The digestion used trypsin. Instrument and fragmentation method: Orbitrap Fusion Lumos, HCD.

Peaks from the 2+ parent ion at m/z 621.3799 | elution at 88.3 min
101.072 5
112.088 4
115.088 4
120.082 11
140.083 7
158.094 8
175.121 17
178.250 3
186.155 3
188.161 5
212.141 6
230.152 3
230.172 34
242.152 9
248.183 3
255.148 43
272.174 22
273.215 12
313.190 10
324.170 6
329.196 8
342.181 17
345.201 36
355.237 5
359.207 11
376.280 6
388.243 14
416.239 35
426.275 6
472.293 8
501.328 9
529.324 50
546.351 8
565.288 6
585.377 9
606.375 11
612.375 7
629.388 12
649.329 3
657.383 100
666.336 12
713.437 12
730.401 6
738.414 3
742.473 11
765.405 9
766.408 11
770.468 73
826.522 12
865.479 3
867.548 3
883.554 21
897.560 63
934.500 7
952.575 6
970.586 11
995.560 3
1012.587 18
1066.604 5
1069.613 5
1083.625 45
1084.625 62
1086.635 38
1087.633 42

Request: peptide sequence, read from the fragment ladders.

Neutral mass 1240.745 Da (precursor m/z 621.3799, 2+).

Series: y; read from: C-terminus; start: water plus a proton (19.018):
y1 175.121: +156.103 = R
y2 272.174: +97.053 = P
y3 359.207: +87.033 = S
y4 472.293: +113.086 = L/I
y5 585.377: +113.084 = L/I
y6 713.437: +128.060 = Q
y7 826.522: +113.085 = L/I
y8 897.560: +71.038 = A
Gap from the last y ion to MH+: 344.19 = D with the terminal +229.16

b series from the N-terminal end, starting value H+ (1.007):
b1 345.201: +344.194 = D with the terminal +229.16
b2 416.239: +71.038 = A
b3 529.324: +113.085 = L/I
b4 657.383: +128.059 = Q
b5 770.468: +113.085 = L/I
b6 883.554: +113.086 = L/I
b7 970.586: +87.032 = S
Gap between the last b ion and the whole peptide (MH+, less water): 253.16 = a gap that could be P + R

We match the spectrum to (tmt)-DALQLISPR, calculated mass 1240.734 Da. The ladders do not distinguish L from I.

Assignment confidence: near certain
Fragment matches: b4 = 657.38, b5 = 770.47, y8 = 897.56, b3 = 529.32, y2-NH3 = 255.15, b1 = 345.20, b2 = 416.24, tag ion = 230.17, y2 = 272.17, b6 = 883.55, y1 = 175.12, y3-NH3 = 342.18, a2 = 388.24, y7 = 826.52, a4 = 629.39, y6 = 713.44, a5 = 742.47, y3 = 359.21, b7 = 970.59, internal ALQ = 313.19, a3 = 501.33, internal LQ = 242.15, y5 = 585.38, y4 = 472.29, y1-NH3 = 158.09, prec-H2O++ = 612.38, internal ALQL = 426.28, b7-H2O = 952.58, Imm-Q = 101.07, internal LQL = 355.24, Imm-R-NH3 = 112.09